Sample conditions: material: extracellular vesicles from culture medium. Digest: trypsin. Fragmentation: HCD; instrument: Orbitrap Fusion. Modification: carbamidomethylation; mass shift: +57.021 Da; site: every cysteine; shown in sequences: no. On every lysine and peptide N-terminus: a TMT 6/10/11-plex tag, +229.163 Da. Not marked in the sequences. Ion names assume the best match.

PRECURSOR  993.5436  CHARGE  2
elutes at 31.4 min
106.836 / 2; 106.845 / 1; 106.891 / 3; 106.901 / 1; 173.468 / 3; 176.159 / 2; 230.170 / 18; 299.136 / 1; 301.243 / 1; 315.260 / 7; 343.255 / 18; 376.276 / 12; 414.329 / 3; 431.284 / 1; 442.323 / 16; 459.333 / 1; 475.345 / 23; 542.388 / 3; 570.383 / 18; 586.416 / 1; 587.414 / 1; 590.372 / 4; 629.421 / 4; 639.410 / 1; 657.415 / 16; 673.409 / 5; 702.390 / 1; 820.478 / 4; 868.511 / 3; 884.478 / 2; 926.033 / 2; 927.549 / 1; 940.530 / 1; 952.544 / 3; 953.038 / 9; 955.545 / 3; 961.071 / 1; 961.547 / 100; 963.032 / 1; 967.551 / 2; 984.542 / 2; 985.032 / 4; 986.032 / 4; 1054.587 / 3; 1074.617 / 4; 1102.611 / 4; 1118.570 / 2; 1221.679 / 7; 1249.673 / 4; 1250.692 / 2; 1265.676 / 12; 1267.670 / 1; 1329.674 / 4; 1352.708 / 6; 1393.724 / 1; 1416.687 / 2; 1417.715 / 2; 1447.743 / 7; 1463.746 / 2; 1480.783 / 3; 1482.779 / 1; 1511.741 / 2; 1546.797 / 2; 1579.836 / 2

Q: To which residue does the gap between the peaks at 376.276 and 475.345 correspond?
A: The interval measures 99.069 and matches valine (V), residue mass 99.068.

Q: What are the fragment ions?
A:
376.276	y1
475.345	y2
590.372	y3
884.478	y5
1118.570	y7
1329.674	y9
343.255	b1
442.323	b2
570.383	b3
657.415	b4
868.511	b6
955.545	b7
1102.611	b8
1249.673	b9
1511.741	b11
673.409	y4-CH4SO
820.478	y5-CH4SO
967.551	y6-CH4SO
1265.676	y9-CH4SO
1352.708	y10-CH4SO
1579.836	y12-CH4SO
639.410	b4-H2O
1447.743	b11-CH4SO
315.260	a1
414.329	a2
542.388	a3
629.421	a4
927.549	a7
1074.617	a8
1221.679	a9
961.547	prec-CH4SO^2
984.542	prec-H2O^2
985.032	prec-NH3^2
299.136	SPN internal
230.170	intact tag

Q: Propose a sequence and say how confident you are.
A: LVQSPNSFFM(ox)DVK
ID confidence: confident

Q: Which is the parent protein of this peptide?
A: Small ribosomal subunit protein eS27 (RPS27, P47903), residues 26 to 38 (not unique: other genes encoding it, 1).